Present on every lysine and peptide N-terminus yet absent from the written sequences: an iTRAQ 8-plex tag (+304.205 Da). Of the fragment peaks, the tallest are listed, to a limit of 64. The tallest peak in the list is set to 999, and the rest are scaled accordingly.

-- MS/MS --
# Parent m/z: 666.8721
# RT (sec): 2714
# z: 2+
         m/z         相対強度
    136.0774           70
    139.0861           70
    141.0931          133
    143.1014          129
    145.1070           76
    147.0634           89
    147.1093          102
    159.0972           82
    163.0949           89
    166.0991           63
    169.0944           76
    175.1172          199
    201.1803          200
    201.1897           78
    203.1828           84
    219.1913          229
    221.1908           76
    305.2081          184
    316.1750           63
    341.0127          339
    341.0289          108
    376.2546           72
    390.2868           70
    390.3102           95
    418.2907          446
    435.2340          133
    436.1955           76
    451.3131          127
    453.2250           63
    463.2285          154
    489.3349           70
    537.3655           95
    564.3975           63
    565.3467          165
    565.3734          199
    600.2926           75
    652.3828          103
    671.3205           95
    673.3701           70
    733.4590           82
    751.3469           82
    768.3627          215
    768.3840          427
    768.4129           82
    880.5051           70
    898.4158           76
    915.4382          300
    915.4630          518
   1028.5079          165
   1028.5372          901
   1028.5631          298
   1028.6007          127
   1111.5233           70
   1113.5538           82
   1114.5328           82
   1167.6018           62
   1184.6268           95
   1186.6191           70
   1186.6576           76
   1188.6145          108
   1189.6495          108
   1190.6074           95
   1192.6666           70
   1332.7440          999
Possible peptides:
1. IFPAFFMR (prob. 99%)
PTMs: only the fixed ones; Elemental formula: C59[13C]7H97N14[15N]O12S; Mass error: -5.3 ppm; Intensity explained: 39%; Bonds covered: 6 of 7; Protein match: ATPase (TEU_02040, A0A097QRV5); Position in protein: 215-222; Neutral mass: 1331.730 Da; Order not fixed by the main ion series: F6-M7
Ion assignments: 175.1172 -> y1; 453.2250 -> y3; 600.2926 -> y4; 671.3205 -> y5; 768.3840 -> y6; 915.4630 -> y7; 418.2907 -> b1; 565.3734 -> b2; 733.4590 -> b4; 880.5051 -> b5; 436.1955 -> y3-NH3; 751.3469 -> y6-NH3; 898.4158 -> y7-NH3; 537.3655 -> a2; 1332.7440 -> precursor; 463.2285 -> int. FPAF; 305.2081 -> cleaved tag

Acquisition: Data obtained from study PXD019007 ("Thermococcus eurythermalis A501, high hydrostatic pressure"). The sample was sourced from Thermococcus eurythermalis. Conditions of this sample: strain: A501; material: cells; medium: Thermococcales rich medium; genome: CP008887-CP008888. Cleaved with trypsin. Instrument for these spectra: TripleTOF 5600.